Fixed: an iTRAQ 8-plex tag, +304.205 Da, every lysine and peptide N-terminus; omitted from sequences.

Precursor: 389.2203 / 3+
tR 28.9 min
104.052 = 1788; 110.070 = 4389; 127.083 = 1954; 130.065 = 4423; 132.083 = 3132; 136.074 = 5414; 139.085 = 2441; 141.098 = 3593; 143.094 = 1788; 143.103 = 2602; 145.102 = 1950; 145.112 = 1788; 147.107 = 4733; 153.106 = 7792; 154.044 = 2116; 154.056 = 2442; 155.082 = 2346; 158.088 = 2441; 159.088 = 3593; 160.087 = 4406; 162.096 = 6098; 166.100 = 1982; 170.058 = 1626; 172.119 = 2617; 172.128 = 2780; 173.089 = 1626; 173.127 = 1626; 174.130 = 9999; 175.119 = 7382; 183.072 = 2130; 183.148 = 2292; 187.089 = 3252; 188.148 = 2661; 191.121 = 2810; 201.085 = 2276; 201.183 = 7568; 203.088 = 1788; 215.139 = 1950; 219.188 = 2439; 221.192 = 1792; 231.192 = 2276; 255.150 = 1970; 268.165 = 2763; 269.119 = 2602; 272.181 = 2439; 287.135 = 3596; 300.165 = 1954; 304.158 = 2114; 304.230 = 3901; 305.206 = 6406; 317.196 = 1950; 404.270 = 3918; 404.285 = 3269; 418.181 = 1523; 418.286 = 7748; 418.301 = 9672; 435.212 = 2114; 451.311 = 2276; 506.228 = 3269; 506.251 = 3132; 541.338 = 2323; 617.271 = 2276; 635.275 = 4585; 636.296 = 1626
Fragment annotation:
  175.119 y1
  304.158 y2
  635.275 y5
  418.301 b1
  287.135 y2-NH3
  418.181 y3-NH3
  617.271 y5-H2O
  104.052 M immonium
Call: LIEAMER
Estimated probability: 95%
Modified residues: only the fixed ones | Mass error: -7.6 ppm | Explained intensity: 16% | Bond coverage: 4 of 6 | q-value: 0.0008 | Source protein: Aminotransferase (TEU_00135, A0A097QQV8) | Location: 378-384 | Neutral mass: 1164.639 Da | Order taken from the database: E3-M5

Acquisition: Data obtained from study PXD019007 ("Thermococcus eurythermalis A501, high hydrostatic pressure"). This one is from Thermococcus eurythermalis. Experimental condition: strain: A501; material: cells; medium: Thermococcales rich medium; genome: CP008887-CP008888. Proteins were cut into peptides with trypsin. Recorded on TripleTOF 5600.